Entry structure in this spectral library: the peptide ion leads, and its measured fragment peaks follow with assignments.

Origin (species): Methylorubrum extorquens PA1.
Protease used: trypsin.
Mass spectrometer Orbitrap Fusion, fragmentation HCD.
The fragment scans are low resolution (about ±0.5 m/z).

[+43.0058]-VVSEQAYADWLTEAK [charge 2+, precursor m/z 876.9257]
• 143.1	54% b1
• 242.2	34% b2
• 311.2	74% b3-H2O
• 327.1	28%
• 339.6	32%
• 353.1	28%
• 401.2	29%
• 440.2	100% b4-H2O
• 444.1	31%
• 446.4	27%
• 448.1	46% y4
• 458.2	45% b4
• 561.4	58% y5
• 563.2	30%
• 591.4	47%
• 640.9	27%
• 648.2	51%
• 657.3	37% b6
• 679.3	48%
• 694.4	39%
• 699.9	39%
• 719.8	44%
• 747.4	73% y6
• 776.5	39%
• 803.6	44%
• 816.4	43%
• 842.3	27%
• 846.6	45%
• 873.2	98%
• 925.8	32%
• 933.6	44% y8
• 950.5	45%
• 958.3	33%
• 995.3	41%
• 1010.8	40%
• 1015.6	28%
• 1057.3	33%
• 1096.6	74% y9
• 1167.7	51% y10
• 1168.7	31% y10 M+1
Confidence in the match: 0.90